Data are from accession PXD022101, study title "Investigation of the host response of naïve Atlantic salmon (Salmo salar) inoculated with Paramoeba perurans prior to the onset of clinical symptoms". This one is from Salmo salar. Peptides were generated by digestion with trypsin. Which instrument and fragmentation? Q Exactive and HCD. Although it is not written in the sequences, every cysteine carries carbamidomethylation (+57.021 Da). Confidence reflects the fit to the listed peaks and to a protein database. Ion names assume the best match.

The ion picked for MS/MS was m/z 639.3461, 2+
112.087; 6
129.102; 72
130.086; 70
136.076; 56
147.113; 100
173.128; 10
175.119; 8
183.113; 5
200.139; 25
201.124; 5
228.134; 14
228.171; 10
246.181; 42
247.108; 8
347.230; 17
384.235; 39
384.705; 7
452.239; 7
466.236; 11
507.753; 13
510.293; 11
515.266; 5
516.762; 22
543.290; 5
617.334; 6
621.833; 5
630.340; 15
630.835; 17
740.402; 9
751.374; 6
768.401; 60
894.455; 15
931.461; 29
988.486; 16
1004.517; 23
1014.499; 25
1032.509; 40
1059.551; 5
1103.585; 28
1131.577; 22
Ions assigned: y1 at 147.113 | y1-18 at 129.102 | y1-17 at 130.086 | b7 at 768.401 | immonium Y at 136.076 | y2 at 246.181 | b9 at 1032.509 | b3 at 384.235 | b8 at 931.461 | a10 at 1103.585 | a2 at 200.139 | b9-18 at 1014.499 | a9 at 1004.517 | b9^2 at 516.762 | b10 at 1131.577 | y3 at 347.230 | precursor-17^2 at 630.835 | precursor-18^2 at 630.340 | y8 at 894.455 | b2 at 228.134 | b9-18^2 at 507.753 | y4 at 510.293 | b8^2 at 466.236 | internal TV-28 at 173.128 | y2-18 at 228.171 | a7 at 740.402 | b7^2 at 384.705 | b7-17 at 751.374 | immonium R-17 at 112.087 | internal TV-18 at 183.113 | internal TV at 201.124
Top hit: NLRPGTEYTVK
Confidence: near certain
Mods: none
Monoisotopic mass: 1276.6776 Da
Mass error: +0.1 ppm
Share of listed intensity explained: 93%
Bonds covered: 6 of 10
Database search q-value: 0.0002
Neutral mass: 1276.678 Da